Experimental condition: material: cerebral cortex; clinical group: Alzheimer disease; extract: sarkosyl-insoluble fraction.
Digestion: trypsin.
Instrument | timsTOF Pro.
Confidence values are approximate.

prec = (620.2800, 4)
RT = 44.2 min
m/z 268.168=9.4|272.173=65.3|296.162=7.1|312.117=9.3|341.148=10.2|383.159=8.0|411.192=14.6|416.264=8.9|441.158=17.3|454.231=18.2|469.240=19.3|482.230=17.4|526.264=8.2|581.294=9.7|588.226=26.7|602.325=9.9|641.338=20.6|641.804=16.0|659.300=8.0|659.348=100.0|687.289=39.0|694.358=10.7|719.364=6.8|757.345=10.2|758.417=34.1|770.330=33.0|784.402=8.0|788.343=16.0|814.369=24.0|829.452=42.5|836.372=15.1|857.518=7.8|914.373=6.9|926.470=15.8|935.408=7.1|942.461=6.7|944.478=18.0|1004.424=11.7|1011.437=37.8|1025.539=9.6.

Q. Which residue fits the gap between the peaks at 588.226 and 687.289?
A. Difference 99.063, in line with valine (V) (residue mass 99.068).

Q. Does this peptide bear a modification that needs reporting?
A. Yes. On the peptide: propionamide on C1 and propionamide on C9.

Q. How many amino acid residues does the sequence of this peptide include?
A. 22 residues.

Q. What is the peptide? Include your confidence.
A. C(+71.04)HEFVTFSC(+71.04)PGADKGPASDDPR (0.99)

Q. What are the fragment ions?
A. 272.173 y(2), 312.117 b(2), 341.148 internal PGAD, 441.158 b(3), 469.240 internal PGADK, 526.264 internal PGADKG, 588.226 b(4), 641.804 y(13) 2+, 659.300 a(5), 687.289 b(5), 757.345 y(7), 770.330 b(6)-H2O, 788.343 b(6), 814.369 y(8), 935.408 b(7), 942.461 y(9), 1004.424 b(8)-H2O